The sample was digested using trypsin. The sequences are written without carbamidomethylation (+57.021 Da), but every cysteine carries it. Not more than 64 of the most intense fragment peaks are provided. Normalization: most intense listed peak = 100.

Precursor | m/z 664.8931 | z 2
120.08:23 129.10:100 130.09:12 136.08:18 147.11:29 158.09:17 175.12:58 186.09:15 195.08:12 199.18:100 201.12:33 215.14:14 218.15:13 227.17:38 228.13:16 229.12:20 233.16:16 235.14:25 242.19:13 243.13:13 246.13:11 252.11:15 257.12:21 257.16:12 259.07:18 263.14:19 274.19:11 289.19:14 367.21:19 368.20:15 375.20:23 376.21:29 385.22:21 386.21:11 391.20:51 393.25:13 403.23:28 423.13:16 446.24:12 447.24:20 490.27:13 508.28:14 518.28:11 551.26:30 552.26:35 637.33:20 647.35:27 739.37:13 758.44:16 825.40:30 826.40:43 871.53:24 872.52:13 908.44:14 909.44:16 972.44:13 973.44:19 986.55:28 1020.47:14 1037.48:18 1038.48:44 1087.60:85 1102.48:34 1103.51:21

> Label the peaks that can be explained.
y1 at 175.12; y3 at 403.23; y6 at 758.44; y7 at 871.53; y8 at 986.55; y9 at 1087.60; b2 at 242.19; y1-17 at 158.09; y3-18 at 385.22

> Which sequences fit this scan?
LKTDLELLVER
Reliability: 90%
Also possible: LKTDLELLEVR 10%
The peaks leave doubt about the order of one residue pair.

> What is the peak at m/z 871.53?
m/z 871.53 is assigned as y7, that is, the last 7 residues (LELLVER), charge 1+.